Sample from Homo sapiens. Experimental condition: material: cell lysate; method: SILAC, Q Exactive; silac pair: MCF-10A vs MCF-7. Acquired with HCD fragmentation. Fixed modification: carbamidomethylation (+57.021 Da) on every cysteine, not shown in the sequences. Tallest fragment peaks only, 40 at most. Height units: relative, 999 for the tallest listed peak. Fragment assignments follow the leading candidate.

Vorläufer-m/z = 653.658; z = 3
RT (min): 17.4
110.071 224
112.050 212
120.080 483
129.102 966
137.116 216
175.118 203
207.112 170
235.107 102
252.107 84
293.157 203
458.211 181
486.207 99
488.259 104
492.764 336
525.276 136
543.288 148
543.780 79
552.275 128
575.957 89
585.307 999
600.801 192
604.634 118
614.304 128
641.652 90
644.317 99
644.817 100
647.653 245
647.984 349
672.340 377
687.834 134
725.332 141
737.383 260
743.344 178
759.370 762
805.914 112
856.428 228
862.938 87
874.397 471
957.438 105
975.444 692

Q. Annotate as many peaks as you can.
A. imm H (110.071); imm F (120.080); y(1) (175.118); a(2) (207.112); b(2) (235.107); int NH (252.107); y(5)^2 (293.157); a(4) (458.211); b(4) (486.207); y(4) (488.259); b(8)^2 (492.764); b(9)^2 (543.288); y(10)^2 (552.275); y(5) (585.307); b(10)^2 (600.801); y(16)^3 (604.634); b(5) (614.304); b(11)^2 (644.317); b(11)^2 iso1 (644.817); p-H2O^3 (647.653); p-NH3^3 (647.984); y(6) (672.340); b(12)^2 (687.834); b(6)-H2O (725.332); y(13)^2 (737.383); b(6) (743.344); y(7) (759.370); y(14)^2 (805.914); b(7) (856.428); y(15)^2 (862.938); y(8) (874.397); y(9)-H2O (957.438); y(9) (975.444)

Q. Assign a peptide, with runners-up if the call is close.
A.
  FSNHKELKTDSSPNQAR (high)